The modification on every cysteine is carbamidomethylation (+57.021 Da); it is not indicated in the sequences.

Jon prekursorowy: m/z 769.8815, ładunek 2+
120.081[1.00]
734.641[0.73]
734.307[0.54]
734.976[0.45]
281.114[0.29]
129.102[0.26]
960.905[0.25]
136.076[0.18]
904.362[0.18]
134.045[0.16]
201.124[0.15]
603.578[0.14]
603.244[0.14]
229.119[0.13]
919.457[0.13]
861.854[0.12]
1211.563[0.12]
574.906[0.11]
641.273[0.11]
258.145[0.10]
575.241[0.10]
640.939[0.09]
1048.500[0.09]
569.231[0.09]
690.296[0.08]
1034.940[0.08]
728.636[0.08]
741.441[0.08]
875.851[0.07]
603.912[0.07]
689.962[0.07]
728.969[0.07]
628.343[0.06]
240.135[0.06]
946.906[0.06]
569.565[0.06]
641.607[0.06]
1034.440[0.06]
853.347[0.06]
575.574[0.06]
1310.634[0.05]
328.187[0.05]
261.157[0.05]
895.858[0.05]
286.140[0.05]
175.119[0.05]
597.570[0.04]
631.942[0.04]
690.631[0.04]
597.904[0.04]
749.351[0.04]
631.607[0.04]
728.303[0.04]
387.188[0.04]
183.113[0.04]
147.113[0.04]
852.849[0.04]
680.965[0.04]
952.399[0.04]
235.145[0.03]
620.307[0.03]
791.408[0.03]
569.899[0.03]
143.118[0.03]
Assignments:
y1-H2O 129.102
imm. Y 136.076
a2 201.124
b2 229.119
y10 1211.563
y9 1048.500
y11 1310.634
b3 328.187
y2 261.157
y6 749.351
y1 147.113
y5 620.307
Best match: EVVYEGLEMEVNK
Confidence: strong, 90%
Mods: none
Theoretical neutral mass: 1537.7334 Da
Precursor error: +9.8 ppm
Explained intensity: 16%
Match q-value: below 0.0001
Protein's organism: Bombyx mori
Observed mass: 1537.748 Da
Order not shown by the fragments: E1-V2, E5-L7, M9-V11

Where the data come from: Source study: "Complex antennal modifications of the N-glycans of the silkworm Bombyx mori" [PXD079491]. The sample was sourced from Bombyx mori. Experimental condition: extract: HILIC glycopeptide enrichment, trypsin in-solution digest. The sample was digested using trypsin. For these measurements the instrument was Q Exactive HF and fragmentation was done by HCD.